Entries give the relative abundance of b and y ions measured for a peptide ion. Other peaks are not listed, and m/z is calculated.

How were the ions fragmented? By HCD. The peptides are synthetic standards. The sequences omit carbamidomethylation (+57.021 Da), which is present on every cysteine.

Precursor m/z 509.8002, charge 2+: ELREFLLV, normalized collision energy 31
118.086	25	y_1
231.170	24	y_2
394.719	3	b_6^2
399.235	2	b_3
528.278	2	b_4
675.346	23	b_5
788.430	100	b_6
901.514	40	b_7

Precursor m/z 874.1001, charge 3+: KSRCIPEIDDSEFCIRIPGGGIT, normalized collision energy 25
120.066	28	y_1
233.150	10	y_2
371.705	3	b_6^2
436.226	9	b_7^2
492.768	15	b_8^2
501.267	71	y_6
522.287	6	y_10^2
550.282	23	b_9^2
607.795	34	b_10^2
614.351	12	y_7
645.350	15	b_5
651.311	15	b_11^2
715.833	40	b_12^2
770.452	33	y_8
789.367	30	b_13^2
869.382	24	b_14^2
871.445	8	b_7
883.536	18	y_9
925.924	20	b_15^2
984.530	7	b_8
988.475	9	y_18^2
1003.975	43	b_16^2
1043.567	24	y_10
1060.517	93	b_17^2
1099.556	8	b_9
1137.554	7	b_19^2
1166.065	6	b_20^2
1190.635	21	y_11
1194.575	100	b_21^2
1214.583	8	b_10
1251.117	24	b_22^2
1319.678	6	y_12
1406.710	4	y_13

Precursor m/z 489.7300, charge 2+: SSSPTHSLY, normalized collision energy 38
175.071	52	b_2
182.081	100	y_1
295.165	8	y_2
359.182	18	y_6^2
382.197	1	y_3
446.214	2	y_8^2
519.256	38	y_4
597.263	6	b_6
620.304	12	y_5
684.295	9	b_7
717.357	26	y_6
797.379	2	b_8
804.389	11	y_7
891.421	2	y_8

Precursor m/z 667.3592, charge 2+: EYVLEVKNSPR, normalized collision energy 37
175.119	10	y_1
272.172	15	y_2
293.113	100	b_2
301.174	3	y_5^2
350.709	8	y_6^2
359.204	13	y_3
392.182	28	b_3
415.230	5	y_7^2
471.772	25	y_8^2
473.247	35	y_4
488.261	2	b_8^2
505.266	5	b_4
521.306	10	y_9^2
601.342	52	y_5
602.838	5	y_10^2
700.410	69	y_6
829.453	87	y_7
942.537	88	y_8
1041.605	32	y_9
1204.668	1	y_10

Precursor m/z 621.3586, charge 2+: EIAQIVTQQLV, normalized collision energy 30
118.086	26	y_1
231.170	89	y_2
243.134	28	b_2
314.171	14	b_3
359.229	24	y_3
442.230	77	b_4
555.314	100	b_5
588.335	16	y_5
654.382	86	b_6
755.430	28	b_7
883.488	29	b_8
1011.547	63	b_9

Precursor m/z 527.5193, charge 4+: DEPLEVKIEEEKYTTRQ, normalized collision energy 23
147.076	6	y_1
245.077	17	b_2
463.241	2	y_7^2
505.273	1	y_4
508.607	3	y_12^3
551.621	2	y_13^3
589.316	5	y_14^3
621.667	100	y_15^3
668.336	2	y_5
826.928	2	y_13^2

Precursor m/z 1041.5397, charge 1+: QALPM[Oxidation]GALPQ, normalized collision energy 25
244.129	8	y_2
313.187	2	b_3
357.213	6	y_3
557.275	5	b_5
614.297	10	b_6
685.334	30	b_7
729.360	77	y_7
798.418	100	b_8
842.444	9	y_8
895.471	3	b_9

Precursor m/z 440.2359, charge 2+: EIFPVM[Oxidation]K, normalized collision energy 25
147.113	4	y_1
243.134	13	b_2
245.638	15	y_4^2
294.148	10	y_2
319.173	31	y_5^2
393.217	6	y_3
490.269	100	y_4
637.338	42	y_5